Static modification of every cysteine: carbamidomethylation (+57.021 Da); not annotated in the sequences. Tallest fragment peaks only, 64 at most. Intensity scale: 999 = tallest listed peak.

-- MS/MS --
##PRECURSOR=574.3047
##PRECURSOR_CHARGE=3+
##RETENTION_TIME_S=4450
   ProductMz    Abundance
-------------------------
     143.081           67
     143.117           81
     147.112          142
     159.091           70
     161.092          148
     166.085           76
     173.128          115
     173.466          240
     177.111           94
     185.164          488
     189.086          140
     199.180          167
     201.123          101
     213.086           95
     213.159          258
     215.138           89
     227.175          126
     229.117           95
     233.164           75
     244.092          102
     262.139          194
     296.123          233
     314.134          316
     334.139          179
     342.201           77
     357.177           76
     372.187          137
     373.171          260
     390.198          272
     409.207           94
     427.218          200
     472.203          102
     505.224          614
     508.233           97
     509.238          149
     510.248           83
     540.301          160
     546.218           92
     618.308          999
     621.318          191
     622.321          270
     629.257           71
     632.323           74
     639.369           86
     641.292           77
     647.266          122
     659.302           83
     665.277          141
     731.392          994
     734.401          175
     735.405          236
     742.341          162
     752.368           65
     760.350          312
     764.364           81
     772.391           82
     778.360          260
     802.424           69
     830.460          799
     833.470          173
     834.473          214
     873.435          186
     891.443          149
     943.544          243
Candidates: {"TSYPDTLIVILDQDK": "near certain, 99%"}
Mass error: -0.5 ppm
Intensity explained: 74%
Cleavages seen: 10 of 14
Measured neutral mass: 1719.892 Da
Residues whose order the peaks leave open: T1-S2, Y3-T6
Annotation: 147.112 (y1), 262.139 (y2), 390.198 (y3), 505.224 (y4), 618.308 (y5), 731.392 (y6), 830.460 (y7), 943.544 (y8), 189.086 (b2), 665.277 (b6), 778.360 (b7), 891.443 (b8), 372.187 (y3-H2O), 373.171 (y3-NH3), 334.139 (b3-H2O), 546.218 (b5-H2O), 647.266 (b6-H2O), 760.350 (b7-H2O), 873.435 (b8-H2O), 161.092 (a2), 185.164 (int IV-CO), 199.180 (int LI-CO), 201.123 (int LD-CO), 213.086 (int PD), 213.159 (int IV), 215.138 (int TL), 227.175 (int LI), 229.117 (int LD), 244.092 (int DQ), 296.123 (int PDT-H2O), 314.134 (int PDT), 342.201 (int ILD), 357.177 (int LDQ), 427.218 (int PDTL), 472.203 (int LDQD), 540.301 (int PDTLI), 639.369 (int PDTLIV)

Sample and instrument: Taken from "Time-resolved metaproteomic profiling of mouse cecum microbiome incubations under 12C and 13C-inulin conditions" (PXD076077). Mouse cecal microbial communities were incubated anaerobically in diluted medium with inulin, either unlabeled or uniformly 13C-labeled, to trace substrate assimilation into proteins by proteomic stable isotope probing. Samples were taken over a 24-hour time course (0–24 h) with biological replicates and analysed by label-free metaproteomics. Cecal microbial cells incubated anaerobically at 37 °C in 10-fold diluted Gifu medium with 4 g/l inulin or U-13C-inulin; proteins trypsin-digested; label-free DDA LC-MS/MS on Orbitrap Fusion. Enzyme used for proteolysis: trypsin. Instrument used: Orbitrap Fusion. Fragmentation used: HCD.